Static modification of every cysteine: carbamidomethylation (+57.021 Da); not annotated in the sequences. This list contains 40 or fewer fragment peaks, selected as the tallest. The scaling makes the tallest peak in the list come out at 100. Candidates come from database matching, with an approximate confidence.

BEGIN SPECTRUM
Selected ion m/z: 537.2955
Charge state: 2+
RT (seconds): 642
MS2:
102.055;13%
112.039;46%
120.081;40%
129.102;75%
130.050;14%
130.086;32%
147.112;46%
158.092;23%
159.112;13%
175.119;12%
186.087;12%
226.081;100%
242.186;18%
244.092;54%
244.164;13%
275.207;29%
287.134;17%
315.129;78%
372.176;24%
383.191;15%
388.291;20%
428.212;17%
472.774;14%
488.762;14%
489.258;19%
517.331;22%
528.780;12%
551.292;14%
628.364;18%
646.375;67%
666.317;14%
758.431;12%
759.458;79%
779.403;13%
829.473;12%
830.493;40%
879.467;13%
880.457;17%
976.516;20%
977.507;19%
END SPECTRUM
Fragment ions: {"147.112": "y1 +K", "275.207": "y2 +K", "388.291": "y3 +L", "517.331": "y4 +E", "646.375": "y5 +E", "759.458": "y6 +L", "830.493": "y7 +A", "472.774": "y8²⁺ +N", "130.050": "b1 +(+42.01)-S", "244.092": "b2 +N", "315.129": "b3 +A", "428.212": "b4 +L", "129.102": "y1-H2O", "130.086": "y1-NH3", "628.364": "y5-H2O", "226.081": "b2-H2O", "102.055": "a1", "287.134": "a3", "528.780": "precursor-NH3²⁺", "158.092": "int NA-CO", "186.087": "int NA", "242.186": "int LK", "372.176": "int LEE"}
Rank 1: (+42.01)-SNALEELKK (99%)
Modifications: acetylation on the N-terminus | Mass error: +0.0 ppm | Intensity explained: 73% | Bonds covered: 8 of 8 | Taxon: Dictyostelium discoideum | Order not fixed by the main ion series: none

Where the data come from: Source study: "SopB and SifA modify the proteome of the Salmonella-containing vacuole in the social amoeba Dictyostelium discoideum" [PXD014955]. Species in the dataset: Dictyostelium discoideum and Salmonella enterica subsp. enterica serovar Typhimurium str. 14028S. Recorded for this sample: fraction: gel slice 7. Enzyme: trypsin. Spectra were acquired by HCD fragmentation; the instrument was Q Exactive.